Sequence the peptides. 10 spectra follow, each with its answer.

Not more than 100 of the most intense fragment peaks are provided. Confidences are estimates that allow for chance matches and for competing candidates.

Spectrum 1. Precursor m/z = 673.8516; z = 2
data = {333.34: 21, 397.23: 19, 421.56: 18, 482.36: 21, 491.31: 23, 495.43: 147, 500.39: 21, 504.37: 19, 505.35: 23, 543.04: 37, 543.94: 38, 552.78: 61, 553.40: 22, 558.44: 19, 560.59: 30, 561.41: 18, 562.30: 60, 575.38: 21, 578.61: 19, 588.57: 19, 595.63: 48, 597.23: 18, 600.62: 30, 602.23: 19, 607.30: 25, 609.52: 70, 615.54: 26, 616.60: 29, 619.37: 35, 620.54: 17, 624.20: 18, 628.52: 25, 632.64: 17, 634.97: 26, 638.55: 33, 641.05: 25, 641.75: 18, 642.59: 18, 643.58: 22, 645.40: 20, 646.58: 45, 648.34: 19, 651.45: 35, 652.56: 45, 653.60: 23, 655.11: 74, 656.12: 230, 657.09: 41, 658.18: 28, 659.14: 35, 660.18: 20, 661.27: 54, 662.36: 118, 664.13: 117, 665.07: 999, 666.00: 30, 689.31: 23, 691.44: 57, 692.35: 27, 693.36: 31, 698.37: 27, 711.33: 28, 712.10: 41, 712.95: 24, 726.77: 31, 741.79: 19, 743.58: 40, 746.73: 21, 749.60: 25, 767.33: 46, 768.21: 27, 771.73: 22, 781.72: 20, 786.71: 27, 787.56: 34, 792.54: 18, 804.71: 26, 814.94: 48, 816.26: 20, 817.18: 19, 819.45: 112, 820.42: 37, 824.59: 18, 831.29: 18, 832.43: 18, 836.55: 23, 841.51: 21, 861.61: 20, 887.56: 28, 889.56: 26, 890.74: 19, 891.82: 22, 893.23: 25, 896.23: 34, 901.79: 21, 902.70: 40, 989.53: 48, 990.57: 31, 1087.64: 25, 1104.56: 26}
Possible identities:
1. ELDGIKEAGTWK (confidence 99%)
Elemental formula: C60H95N15O20
Backbone bonds with an ion: 7 of 11
Stretches of unproven order: E1-L2, G4-I5, G9-T10, W11-K12
Fragment matches: 333.34 (y2), 491.31 (y4), 562.30 (y5), 691.44 (y6), 819.45 (y7), 989.53 (y9), 495.43 (y9 2+), 1104.56 (y10), 665.07 (precursor-H2O 2+), 692.35 (y6 iso1), 820.42 (y7 iso1), 990.57 (y9 iso1)

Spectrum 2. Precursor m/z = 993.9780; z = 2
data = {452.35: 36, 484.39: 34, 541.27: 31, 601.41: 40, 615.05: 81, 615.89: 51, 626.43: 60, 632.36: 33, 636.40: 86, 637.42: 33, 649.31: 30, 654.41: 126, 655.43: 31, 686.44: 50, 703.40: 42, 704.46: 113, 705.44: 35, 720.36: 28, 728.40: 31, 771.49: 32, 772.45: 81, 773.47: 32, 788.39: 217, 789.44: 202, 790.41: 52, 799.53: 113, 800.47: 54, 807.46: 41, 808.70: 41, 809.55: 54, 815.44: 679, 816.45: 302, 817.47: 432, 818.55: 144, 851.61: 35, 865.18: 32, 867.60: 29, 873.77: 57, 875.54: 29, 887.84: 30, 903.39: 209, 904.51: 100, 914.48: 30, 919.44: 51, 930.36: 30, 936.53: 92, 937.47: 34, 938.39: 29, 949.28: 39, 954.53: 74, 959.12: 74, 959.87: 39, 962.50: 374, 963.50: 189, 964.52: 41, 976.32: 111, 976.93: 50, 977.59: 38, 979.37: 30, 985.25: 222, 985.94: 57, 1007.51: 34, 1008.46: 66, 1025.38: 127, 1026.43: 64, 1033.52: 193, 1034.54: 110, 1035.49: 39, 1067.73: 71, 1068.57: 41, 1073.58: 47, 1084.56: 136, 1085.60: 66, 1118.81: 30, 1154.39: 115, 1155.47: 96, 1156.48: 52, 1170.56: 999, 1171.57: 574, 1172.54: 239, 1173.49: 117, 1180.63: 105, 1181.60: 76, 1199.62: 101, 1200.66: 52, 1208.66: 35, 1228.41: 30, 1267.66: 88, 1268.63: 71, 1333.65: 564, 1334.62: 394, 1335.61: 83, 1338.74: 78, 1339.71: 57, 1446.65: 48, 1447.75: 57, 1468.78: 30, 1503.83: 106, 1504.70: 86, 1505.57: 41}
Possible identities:
1. QLDYEASFAFPNFQGPR (confidence 90%)
Elemental formula: C92H127N23O27
Backbone bonds with an ion: 6 of 16
Stretches of unproven order: Q1-E5, P11-R17
Fragment matches: 815.44 (y7), 962.50 (y8), 1033.52 (y9), 1180.63 (y10), 1267.66 (y11), 1338.74 (y12), 649.31 (b5), 720.36 (b6), 807.46 (b7), 954.53 (b8), 1025.38 (b9), 1172.54 (b10), 632.36 (b5-NH3), 703.40 (b6-NH3), 1007.51 (b9-H2O), 1008.46 (b9-NH3), 985.25 (precursor-H2O 2+), 816.45 (y7 iso1), 963.50 (y8 iso1), 1026.43 (b9 iso1), 1034.54 (y9 iso1), 1173.49 (b10 iso1), 1181.60 (y10 iso1), 1268.63 (y11 iso1), 1339.71 (y12 iso1)

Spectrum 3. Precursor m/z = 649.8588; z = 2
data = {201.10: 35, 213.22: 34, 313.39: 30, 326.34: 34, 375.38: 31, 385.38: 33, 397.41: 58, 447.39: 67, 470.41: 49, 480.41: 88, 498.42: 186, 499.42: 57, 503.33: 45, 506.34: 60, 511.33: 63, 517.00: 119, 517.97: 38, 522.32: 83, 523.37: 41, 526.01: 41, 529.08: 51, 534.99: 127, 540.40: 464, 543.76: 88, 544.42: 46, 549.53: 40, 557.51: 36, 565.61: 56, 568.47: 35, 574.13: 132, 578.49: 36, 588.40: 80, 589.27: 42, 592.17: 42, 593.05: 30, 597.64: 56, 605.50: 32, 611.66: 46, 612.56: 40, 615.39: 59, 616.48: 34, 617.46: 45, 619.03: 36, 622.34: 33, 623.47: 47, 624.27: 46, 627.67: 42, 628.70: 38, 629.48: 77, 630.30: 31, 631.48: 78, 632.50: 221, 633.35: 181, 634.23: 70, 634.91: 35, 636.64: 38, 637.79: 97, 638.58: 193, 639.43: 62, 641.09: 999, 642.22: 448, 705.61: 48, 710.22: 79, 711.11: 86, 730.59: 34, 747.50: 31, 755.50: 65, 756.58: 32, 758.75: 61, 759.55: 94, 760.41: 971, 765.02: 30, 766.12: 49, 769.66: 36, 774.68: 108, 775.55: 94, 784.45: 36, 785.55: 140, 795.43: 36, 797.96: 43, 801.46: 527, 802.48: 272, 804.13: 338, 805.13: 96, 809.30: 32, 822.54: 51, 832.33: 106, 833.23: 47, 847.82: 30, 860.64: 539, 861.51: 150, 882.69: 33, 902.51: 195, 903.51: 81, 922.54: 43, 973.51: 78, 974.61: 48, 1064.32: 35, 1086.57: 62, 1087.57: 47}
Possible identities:
1. LVLATPPNMTNK (confidence 90%)
Elemental formula: C57H99N15O17S
Backbone bonds with an ion: 4 of 11
Stretches of unproven order: L1-V2, P6-K12
Fragment matches: 801.46 (y7), 902.51 (y8), 973.51 (y9), 1086.57 (y10), 543.76 (y10 2+), 213.22 (b2), 326.34 (b3), 397.41 (b4), 498.42 (b5), 784.45 (y7-NH3), 534.99 (y10-H2O 2+), 480.41 (b5-H2O), 470.41 (a5), 641.09 (precursor-H2O 2+), 499.42 (b5 iso1), 802.48 (y7 iso1), 903.51 (y8 iso1), 974.61 (y9 iso1), 1087.57 (y10 iso1)

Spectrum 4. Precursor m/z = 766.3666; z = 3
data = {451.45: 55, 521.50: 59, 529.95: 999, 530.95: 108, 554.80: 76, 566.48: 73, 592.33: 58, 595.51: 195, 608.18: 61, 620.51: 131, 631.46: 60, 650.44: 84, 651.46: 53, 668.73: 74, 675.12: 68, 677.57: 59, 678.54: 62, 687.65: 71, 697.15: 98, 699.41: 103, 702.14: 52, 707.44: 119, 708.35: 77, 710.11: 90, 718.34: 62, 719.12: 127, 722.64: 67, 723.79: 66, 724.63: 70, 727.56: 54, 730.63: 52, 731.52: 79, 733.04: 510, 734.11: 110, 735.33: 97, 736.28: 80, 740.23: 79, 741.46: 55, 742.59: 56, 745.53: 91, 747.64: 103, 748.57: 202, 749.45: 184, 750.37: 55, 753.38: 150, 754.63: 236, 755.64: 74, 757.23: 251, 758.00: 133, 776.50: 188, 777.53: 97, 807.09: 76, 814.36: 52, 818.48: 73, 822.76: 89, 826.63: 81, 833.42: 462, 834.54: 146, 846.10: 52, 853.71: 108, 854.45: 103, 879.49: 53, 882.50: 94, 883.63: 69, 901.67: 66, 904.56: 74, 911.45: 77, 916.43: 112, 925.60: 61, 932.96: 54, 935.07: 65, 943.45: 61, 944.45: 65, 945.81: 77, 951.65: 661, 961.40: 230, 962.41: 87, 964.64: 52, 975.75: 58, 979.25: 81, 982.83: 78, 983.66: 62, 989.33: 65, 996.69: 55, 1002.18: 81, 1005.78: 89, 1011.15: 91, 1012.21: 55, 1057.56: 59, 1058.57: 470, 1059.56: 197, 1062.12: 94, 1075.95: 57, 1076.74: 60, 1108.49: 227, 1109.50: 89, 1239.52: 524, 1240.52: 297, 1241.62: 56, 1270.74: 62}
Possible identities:
1. IYAEDPSNAFMPGAGPLDYLR (confidence 99%)
Elemental formula: C104H153N25O32S
Backbone bonds with an ion: 9 of 20
Stretches of unproven order: I1-Y2, A3-D5, P6-F10, P12-G13, P16-Y19
Fragment matches: 776.50 (y6), 833.42 (y7), 904.56 (y8), 1058.57 (y10), 529.95 (y10 2+), 595.51 (y11 2+), 853.71 (y16 2+), 1011.15 (y19 2+), 592.33 (b5), 1108.49 (b10), 1239.52 (b11), 620.51 (b11 2+), 733.04 (b14 2+), 1005.78 (b19 2+), 1062.12 (b20 2+), 961.40 (b9 or y9), 777.53 (y6 iso1), 834.54 (y7 iso1), 1059.56 (y10 iso1), 1109.50 (b10 iso1), 1240.52 (b11 iso1)

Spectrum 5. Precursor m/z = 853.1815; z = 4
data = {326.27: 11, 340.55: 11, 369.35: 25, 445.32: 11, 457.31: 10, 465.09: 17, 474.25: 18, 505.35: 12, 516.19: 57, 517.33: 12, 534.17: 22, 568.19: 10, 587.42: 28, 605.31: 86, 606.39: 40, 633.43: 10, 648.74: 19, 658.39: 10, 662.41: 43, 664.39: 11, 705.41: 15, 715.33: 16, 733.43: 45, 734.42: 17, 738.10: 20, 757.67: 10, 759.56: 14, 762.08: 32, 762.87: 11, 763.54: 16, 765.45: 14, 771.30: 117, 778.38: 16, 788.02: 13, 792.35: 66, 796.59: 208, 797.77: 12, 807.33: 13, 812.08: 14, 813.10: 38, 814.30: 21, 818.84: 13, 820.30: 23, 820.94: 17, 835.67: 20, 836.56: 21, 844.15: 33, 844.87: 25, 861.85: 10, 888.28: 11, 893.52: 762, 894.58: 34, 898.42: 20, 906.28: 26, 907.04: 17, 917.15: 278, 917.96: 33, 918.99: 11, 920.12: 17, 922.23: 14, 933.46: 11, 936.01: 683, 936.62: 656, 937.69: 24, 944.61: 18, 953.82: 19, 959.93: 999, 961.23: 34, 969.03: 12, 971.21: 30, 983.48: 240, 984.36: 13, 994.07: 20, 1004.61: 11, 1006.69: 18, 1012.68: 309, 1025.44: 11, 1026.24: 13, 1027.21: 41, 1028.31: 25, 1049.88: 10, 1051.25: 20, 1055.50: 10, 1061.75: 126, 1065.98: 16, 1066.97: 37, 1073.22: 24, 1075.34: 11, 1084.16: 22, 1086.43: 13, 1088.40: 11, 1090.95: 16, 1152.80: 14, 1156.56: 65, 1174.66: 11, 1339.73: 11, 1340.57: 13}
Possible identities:
1. DIFSAAGAPVDWEDVDVTPVKGPDGNFRLPPK (confidence 90%)
Elemental formula: C155H233N39O48
Backbone bonds with an ion: 6 of 31
Stretches of unproven order: D1-S4, P9-D16, V17-K32
Fragment matches: 893.52 (y24 3+), 917.15 (y25 3+), 959.93 (y27 3+), 983.48 (y28 3+), 534.17 (b5), 605.31 (b6), 662.41 (b7), 733.43 (b8), 844.87 (b16 2+), 587.42 (b6-H2O), 936.01 (y26 3+ or b18-H2O 2+), 606.39 (b6 iso1), 734.42 (b8 iso1)

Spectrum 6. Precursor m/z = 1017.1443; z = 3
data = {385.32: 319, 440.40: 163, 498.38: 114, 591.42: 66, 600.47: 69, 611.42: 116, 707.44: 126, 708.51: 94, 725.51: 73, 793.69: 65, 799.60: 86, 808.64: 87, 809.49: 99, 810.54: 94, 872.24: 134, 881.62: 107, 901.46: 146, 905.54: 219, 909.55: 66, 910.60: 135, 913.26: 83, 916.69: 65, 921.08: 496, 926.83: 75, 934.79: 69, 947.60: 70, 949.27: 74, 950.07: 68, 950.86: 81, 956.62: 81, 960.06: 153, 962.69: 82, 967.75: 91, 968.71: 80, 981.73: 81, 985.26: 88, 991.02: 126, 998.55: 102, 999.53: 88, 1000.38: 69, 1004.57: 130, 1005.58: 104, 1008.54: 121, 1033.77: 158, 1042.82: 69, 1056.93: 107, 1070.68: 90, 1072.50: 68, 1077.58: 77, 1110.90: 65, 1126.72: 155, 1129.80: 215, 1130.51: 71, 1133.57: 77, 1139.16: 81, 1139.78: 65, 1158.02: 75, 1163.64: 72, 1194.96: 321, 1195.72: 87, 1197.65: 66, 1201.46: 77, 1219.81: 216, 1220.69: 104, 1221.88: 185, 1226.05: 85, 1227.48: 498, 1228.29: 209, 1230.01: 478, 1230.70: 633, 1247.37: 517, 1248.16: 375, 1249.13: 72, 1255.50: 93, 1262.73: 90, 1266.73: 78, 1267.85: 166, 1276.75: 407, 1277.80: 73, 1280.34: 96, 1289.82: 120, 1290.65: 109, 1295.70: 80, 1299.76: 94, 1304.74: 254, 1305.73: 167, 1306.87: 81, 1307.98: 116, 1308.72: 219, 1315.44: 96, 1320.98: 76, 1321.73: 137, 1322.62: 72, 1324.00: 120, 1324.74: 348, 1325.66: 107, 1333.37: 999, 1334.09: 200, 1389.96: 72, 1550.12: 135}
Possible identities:
1. VGDYGVAEDQYREDYYDTGQNLLPIR (confidence 99%)
Elemental formula: C134H197N35O47
Backbone bonds with an ion: 15 of 25
Stretches of unproven order: V1-D3, G5-V6, E8-D9, R12-D14, D17-T18, G19-Q20, P24-R26
Fragment matches: 385.32 (y3), 498.38 (y4), 611.42 (y5), 725.51 (y6), 910.60 (y8), 1126.72 (y10), 1289.82 (y11), 1008.54 (y16 2+), 1072.50 (y17 2+), 1194.96 (y19 2+), 1230.01 (y20 2+), 1307.98 (y22 2+), 1389.96 (y23 2+), 591.42 (b6), 1197.65 (b11), 799.60 (b14 2+), 962.69 (b16 2+), 1070.68 (b18 2+), 1276.75 (b22 2+), 1333.37 (b23 2+), 707.44 (y6-H2O), 1290.65 (y11 iso1)

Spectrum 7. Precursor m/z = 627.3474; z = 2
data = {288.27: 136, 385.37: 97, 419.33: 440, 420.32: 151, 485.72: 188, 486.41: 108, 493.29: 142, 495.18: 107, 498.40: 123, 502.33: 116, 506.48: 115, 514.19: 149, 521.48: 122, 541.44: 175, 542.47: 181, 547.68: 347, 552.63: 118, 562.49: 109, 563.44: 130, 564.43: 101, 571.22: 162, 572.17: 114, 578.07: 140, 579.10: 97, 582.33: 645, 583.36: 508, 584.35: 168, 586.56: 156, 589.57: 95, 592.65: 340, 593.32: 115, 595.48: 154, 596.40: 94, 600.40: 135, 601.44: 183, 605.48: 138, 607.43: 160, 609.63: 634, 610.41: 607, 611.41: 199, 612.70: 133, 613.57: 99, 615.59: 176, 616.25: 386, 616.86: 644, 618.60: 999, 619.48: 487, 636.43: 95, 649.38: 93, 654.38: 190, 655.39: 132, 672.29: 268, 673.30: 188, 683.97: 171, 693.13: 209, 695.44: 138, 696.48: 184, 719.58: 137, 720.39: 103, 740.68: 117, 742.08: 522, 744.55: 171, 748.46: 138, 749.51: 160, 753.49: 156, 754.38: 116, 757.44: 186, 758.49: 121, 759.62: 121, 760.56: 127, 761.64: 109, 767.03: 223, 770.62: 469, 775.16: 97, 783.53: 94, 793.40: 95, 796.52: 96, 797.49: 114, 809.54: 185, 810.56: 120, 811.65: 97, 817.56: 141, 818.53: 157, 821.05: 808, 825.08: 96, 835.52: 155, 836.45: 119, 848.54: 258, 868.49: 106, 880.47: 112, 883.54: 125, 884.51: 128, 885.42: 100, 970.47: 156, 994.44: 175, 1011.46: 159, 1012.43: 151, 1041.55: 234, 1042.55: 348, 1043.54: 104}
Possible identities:
1. VISASTLYPFR (confidence 90%)
Elemental formula: C59H92N14O16
Backbone bonds with an ion: 6 of 10
Stretches of unproven order: V1-I2, S3-A4, P9-R11
Fragment matches: 419.33 (y3), 582.33 (y4), 695.44 (y5), 796.52 (y6), 883.54 (y7), 1041.55 (y9), 672.29 (b7), 835.52 (b8), 654.38 (b7-H2O), 817.56 (b8-H2O), 618.60 (precursor-H2O 2+), 420.32 (y3 iso1)

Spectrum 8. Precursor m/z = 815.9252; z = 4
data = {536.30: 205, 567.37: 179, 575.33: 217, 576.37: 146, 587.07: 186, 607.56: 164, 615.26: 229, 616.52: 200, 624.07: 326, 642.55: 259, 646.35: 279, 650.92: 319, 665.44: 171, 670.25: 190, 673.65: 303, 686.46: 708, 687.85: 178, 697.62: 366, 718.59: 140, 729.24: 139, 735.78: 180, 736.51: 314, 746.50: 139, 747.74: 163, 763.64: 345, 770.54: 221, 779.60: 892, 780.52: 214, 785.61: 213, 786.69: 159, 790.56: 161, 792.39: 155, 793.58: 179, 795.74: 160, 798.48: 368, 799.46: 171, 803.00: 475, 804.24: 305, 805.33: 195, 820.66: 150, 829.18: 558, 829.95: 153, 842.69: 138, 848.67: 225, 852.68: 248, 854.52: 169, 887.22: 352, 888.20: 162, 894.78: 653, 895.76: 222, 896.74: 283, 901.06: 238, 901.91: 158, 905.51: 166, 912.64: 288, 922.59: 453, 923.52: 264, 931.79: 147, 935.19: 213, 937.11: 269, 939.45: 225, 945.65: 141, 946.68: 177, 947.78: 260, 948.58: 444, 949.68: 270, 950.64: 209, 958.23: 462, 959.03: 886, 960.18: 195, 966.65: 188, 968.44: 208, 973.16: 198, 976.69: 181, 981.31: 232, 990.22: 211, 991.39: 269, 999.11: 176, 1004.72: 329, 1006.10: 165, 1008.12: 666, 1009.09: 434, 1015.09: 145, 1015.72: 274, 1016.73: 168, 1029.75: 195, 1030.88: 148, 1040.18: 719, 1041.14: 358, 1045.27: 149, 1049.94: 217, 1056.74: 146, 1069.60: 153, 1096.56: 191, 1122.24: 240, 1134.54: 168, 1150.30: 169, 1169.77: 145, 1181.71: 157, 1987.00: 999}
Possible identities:
1. LHLNTNVILDLVQMVSVAQTGC[Carbamidomethyl]HGVGIDTR (confidence 99%)
Elemental formula: C139H234N42O44S2
Backbone bonds with an ion: 17 of 29
Stretches of unproven order: L1-L3, N4-V7, S16-V17, G21-C22, H23-V25, G26-T29
Fragment matches: 854.52 (y8), 536.30 (y10 2+), 587.07 (y11 2+), 650.92 (y12 2+), 686.46 (y13 2+), 779.60 (y15 2+), 829.18 (y16 2+), 894.78 (y17 2+), 958.23 (y18 2+), 1008.12 (y19 2+), 1122.24 (y21 2+), 966.65 (y27 3+), 792.39 (b7), 905.51 (b8), 567.37 (b10 2+), 624.07 (b11 2+), 673.65 (b12 2+), 803.00 (b14 2+), 852.68 (b15 2+), 945.65 (b17 2+), 981.31 (b18 2+), 1045.27 (b19 2+), 901.06 (b25 3+), 1029.75 (b29 3+), 887.22 (b16-H2O 2+)

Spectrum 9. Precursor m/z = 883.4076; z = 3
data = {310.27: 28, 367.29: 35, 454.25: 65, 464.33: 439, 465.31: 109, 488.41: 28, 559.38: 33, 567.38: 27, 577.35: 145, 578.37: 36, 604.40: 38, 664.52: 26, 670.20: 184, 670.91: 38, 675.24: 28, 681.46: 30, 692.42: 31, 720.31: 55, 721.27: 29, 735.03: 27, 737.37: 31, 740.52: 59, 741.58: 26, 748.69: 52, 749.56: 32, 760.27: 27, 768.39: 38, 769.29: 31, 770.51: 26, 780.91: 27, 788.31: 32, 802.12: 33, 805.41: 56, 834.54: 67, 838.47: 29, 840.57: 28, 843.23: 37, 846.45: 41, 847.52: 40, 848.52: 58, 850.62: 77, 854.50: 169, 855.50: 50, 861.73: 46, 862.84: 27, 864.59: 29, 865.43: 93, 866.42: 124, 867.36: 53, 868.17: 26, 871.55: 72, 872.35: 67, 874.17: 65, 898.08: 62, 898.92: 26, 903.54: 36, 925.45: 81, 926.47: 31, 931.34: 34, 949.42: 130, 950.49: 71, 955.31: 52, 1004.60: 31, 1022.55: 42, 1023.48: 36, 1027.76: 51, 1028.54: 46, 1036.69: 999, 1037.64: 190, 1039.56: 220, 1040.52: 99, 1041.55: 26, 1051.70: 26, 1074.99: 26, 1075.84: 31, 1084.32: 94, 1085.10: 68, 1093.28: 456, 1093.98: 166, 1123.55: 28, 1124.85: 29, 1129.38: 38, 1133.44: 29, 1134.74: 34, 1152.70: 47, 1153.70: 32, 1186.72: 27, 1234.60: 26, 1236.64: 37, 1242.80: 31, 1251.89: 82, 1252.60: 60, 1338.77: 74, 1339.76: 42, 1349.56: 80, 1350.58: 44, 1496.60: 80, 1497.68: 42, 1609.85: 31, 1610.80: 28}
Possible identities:
1. LM[Oxidation]LTEDDDPSTDFINANYLPGYK (confidence 99%)
Elemental formula: C117H174N26O42S
Backbone bonds with an ion: 16 of 22
Stretches of unproven order: L1-E5
Fragment matches: 310.27 (y2), 367.29 (y3), 464.33 (y4), 577.35 (y5), 740.52 (y6), 854.50 (y7), 925.45 (y8), 1039.56 (y9), 1152.70 (y10), 802.12 (y14 2+), 850.62 (y15 2+), 604.40 (b5), 949.42 (b8), 1133.44 (b10), 1234.60 (b11), 1349.56 (b12), 1496.60 (b13), 1609.85 (b14), 805.41 (b14 2+), 1036.69 (b18 2+), 1093.28 (b19 2+), 1251.89 (b22 2+), 559.38 (y5-H2O), 1022.55 (y9-NH3), 1084.32 (b19-H2O 2+), 465.31 (y4 iso1), 578.37 (y5 iso1), 741.58 (y6 iso1), 855.50 (y7 iso1), 926.47 (y8 iso1), 950.49 (b8 iso1), 1040.52 (y9 iso1), 1153.70 (y10 iso1), 1350.58 (b12 iso1), 1497.68 (b13 iso1), 1610.80 (b14 iso1)

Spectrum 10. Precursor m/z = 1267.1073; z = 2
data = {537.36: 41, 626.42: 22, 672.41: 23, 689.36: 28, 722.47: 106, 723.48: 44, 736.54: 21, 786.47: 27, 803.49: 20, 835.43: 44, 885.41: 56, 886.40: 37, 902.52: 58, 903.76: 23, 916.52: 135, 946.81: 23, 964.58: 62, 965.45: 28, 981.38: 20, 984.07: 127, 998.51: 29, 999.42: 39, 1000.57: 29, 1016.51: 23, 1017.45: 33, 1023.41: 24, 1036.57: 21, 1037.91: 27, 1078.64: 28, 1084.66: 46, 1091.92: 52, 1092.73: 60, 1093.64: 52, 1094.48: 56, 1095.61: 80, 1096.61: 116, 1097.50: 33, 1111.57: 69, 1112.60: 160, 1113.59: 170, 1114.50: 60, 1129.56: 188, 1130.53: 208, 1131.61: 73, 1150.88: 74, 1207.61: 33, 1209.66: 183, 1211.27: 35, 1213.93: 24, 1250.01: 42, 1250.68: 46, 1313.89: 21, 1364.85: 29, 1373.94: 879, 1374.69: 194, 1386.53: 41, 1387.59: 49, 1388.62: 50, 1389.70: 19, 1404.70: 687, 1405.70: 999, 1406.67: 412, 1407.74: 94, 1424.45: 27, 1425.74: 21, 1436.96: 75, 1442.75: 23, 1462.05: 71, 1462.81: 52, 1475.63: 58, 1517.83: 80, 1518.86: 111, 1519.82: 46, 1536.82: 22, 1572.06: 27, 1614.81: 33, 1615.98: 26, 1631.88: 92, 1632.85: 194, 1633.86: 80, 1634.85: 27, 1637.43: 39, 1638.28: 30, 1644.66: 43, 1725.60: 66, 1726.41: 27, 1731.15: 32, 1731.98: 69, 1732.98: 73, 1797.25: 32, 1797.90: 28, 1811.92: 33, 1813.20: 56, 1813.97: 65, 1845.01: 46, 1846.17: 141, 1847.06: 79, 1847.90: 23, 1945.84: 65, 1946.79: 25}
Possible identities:
1. GSDC[Carbamidomethyl]GIVNVNIPTNGAEIGGAFGGEK (confidence 90%)
Elemental formula: C106H169N31O39S
Backbone bonds with an ion: 10 of 25
Stretches of unproven order: G1-V7, P12-N14, G15-A16, G19-A21, F22-K26
Fragment matches: 537.36 (y5), 722.47 (y8), 835.43 (y9), 964.58 (y10), 1092.73 (y12), 1404.70 (y15), 1517.83 (y16), 1631.88 (y17), 1845.01 (y19), 689.36 (b7), 803.49 (b8), 902.52 (b9), 1016.51 (b10), 1129.56 (b11), 1811.92 (b18), 1614.81 (y17-NH3), 786.47 (b8-NH3), 885.41 (b9-NH3), 998.51 (b10-H2O), 999.42 (b10-NH3), 1111.57 (b11-H2O), 1112.60 (b11-NH3), 1209.66 (b12-NH3), 723.48 (y8 iso1), 886.40 (b9-NH3 iso1), 965.45 (y10 iso1), 1000.57 (b10-NH3 iso1), 1093.64 (y12 iso1), 1615.98 (y17-NH3 iso1)

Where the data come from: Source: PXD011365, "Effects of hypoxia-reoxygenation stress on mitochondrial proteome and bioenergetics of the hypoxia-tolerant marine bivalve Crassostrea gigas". In terms of species, the sample is from Magallana gigas. Digestion protease: trypsin. Low-resolution MS/MS; allow 0.5 m/z on fragment masses.